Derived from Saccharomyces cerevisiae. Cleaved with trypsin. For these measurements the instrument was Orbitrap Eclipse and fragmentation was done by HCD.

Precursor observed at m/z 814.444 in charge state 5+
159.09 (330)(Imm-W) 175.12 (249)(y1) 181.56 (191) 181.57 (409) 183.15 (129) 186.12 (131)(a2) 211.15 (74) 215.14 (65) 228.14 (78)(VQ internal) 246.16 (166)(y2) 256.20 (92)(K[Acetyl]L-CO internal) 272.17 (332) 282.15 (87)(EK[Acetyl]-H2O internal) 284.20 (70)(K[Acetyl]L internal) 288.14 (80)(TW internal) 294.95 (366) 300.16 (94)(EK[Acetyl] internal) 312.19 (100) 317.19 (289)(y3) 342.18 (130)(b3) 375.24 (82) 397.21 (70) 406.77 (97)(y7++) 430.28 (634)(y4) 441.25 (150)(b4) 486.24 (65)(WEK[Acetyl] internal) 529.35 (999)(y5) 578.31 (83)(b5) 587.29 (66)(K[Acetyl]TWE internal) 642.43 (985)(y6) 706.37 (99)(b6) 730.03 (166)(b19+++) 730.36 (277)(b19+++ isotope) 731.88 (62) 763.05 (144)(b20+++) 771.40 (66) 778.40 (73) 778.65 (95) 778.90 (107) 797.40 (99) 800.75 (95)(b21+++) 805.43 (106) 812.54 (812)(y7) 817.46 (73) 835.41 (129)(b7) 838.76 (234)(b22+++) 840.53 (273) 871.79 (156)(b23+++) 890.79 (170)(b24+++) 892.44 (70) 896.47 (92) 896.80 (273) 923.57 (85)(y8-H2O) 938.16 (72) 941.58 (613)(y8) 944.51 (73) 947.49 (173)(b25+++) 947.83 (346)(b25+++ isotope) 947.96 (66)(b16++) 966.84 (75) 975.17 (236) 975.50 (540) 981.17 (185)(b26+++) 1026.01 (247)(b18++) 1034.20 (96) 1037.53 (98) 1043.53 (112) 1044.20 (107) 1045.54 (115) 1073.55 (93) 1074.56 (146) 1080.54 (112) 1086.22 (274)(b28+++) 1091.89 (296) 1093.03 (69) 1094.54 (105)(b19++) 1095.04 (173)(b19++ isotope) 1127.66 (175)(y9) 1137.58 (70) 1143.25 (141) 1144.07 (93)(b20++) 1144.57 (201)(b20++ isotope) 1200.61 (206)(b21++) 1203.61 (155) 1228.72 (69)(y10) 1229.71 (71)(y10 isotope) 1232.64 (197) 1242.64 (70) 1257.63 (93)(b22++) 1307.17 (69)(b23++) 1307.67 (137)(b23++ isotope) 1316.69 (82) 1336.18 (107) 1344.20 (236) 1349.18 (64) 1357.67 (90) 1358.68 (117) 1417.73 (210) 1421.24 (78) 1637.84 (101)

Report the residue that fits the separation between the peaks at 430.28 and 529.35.
gap=99.07; residue=valine (V); residue mass=99.07

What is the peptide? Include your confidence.
NVQVHQEPYVFNARPDGVHVINVGK[Acetyl]TWEK[Acetyl]LVLAAR 0.85

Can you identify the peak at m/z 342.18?
Ion: b3. m/z: 342.18. Corresponds to the first 3 residues (NVQ), charge 1+.

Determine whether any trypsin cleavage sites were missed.
Missed sites: 0.